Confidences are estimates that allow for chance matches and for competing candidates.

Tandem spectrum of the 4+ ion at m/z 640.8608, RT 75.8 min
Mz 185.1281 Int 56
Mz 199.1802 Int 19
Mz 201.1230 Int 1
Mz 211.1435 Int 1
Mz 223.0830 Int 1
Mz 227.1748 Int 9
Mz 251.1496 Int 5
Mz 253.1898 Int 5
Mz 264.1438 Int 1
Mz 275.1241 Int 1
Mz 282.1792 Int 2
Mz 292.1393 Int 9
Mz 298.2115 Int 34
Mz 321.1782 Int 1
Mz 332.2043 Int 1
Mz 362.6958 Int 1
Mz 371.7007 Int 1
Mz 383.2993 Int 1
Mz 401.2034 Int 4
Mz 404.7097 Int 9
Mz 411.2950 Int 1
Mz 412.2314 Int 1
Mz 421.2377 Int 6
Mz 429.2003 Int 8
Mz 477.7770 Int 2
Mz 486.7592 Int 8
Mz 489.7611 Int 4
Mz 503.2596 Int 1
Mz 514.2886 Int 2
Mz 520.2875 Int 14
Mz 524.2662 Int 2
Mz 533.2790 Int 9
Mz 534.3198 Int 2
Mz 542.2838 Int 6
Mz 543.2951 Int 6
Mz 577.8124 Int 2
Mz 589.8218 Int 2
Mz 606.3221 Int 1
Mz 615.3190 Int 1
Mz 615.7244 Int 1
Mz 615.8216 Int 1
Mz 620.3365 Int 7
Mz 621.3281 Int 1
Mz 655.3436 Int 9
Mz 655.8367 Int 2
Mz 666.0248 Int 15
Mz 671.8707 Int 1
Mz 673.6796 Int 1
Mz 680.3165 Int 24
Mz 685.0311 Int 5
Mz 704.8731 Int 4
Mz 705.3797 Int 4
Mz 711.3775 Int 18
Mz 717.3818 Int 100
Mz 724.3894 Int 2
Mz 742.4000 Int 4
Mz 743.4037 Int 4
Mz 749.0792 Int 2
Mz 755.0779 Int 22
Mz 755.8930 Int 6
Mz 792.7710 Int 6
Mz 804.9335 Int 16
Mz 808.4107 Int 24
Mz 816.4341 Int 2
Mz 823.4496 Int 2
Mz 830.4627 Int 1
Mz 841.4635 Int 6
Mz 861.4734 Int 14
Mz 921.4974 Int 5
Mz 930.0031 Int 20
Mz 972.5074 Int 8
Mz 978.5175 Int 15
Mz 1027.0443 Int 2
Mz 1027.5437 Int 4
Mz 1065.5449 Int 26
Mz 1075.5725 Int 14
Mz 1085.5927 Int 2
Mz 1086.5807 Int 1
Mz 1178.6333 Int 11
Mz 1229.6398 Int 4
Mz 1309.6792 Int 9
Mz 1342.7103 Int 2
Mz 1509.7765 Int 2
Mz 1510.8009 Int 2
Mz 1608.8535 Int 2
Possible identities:
* ALLLPGHHLVTVMLSGIKC[+57.0215]PTFR: 0.99
Molecular formula: C117H194N32O28S2
Calculated monoisotopic mass: 2559.4182 Da
Precursor mass error: -1.6 ppm
Bond coverage: 19 of 22
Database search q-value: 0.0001
Protein match: Staphylococcal nuclease domain-containing protein 1 (Snd1, Q78PY7)
Protein positions: 210-232
Species: Mus musculus
Residues the ladder does not order: P20-R23
Peak identities:
185.13	b2
199.18	internal LL-CO
201.12	internal VT
211.14	internal LP
227.17	internal LL
251.15	internal HL
275.12	internal HH
292.14	internal PGH
298.21	b3
383.30	a4
404.71	y6(2+)
411.30	b4
429.20	internal PGHH
489.76	y8(2+)
503.26	y4-NH3
520.29	y4
533.28	y9(2+)
542.28	internal PGHHL
589.82	y10(2+)
620.34	y16(3+)
655.34	y11(2+)
666.02	y17(3+)
680.32	y5
685.03	y18(3+)
704.87	y12(2+)
705.38	y12(2+)+i
717.38	y19(3+)
755.08	y20(3+)
792.77	y21(3+)
804.93	y14(2+)
808.41	y6
830.46	y22(3+)
861.47	y15(2+)
921.50	y7
930.00	y16(2+)
978.52	y8
1027.04	y18(2+)
1027.54	y18(2+)+i
1065.54	y9
1075.57	y19(2+)
1178.63	y10
1309.68	y11
1509.78	y13
1608.85	y14

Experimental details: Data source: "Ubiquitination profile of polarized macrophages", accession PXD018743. This one is from Mus musculus. The sample: material: macrophages; treatment: lipopolysaccharide; extract: K-ε-GG ubiquitin remnant peptide enrichment. Protease: trypsin. Data were collected with HCD fragmentation on Q Exactive.